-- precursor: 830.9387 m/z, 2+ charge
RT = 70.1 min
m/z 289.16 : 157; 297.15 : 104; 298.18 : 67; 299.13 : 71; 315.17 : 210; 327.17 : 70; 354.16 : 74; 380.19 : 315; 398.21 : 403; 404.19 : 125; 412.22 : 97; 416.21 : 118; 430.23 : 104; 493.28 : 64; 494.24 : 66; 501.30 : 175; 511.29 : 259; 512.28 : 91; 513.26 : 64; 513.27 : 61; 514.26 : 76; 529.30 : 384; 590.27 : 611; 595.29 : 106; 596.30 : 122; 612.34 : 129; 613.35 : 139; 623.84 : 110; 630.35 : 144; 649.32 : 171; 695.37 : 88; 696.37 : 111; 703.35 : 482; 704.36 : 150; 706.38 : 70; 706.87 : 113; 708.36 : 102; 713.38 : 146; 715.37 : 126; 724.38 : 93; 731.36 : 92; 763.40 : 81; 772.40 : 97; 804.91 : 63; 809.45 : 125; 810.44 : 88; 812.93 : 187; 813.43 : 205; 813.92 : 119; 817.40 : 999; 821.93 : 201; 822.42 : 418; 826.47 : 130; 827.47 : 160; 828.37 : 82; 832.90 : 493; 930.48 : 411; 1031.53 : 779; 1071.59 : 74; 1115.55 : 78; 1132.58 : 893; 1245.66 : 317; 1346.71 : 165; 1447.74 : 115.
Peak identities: 289.16 y2, 817.40 y6, 930.48 y7, 1031.53 y8, 1132.58 y9, 1245.66 y10, 1346.71 y11, 724.38 y12++, 315.17 b3, 416.21 b4, 529.30 b5, 630.35 b6, 1115.55 y9-NH3, 715.37 y12-H2O++, 772.40 y13-H2O++, 297.15 b3-H2O, 398.21 b4-H2O, 511.29 b5-H2O, 612.34 b6-H2O, 713.38 b7-H2O, 826.47 b8-H2O, 501.30 a5, 821.93 precursor-H2O++, 822.42 precursor-NH3++, 430.23 int NTTL
Top hit: VNTTLTTLYLDHNR (near certain)
Mass error: +2.9 ppm | Share of listed intensity explained: 56% | Bond coverage: 8 of 13 | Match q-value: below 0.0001 | Residues the ladder does not order: V1-N2, Y9-H12, N13-R14

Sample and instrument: The biological source of the sample is Adineta vaga. The sample: material: whole animal soluble protein extract. Digest: trypsin. Acquisition instrument: timsTOF Pro.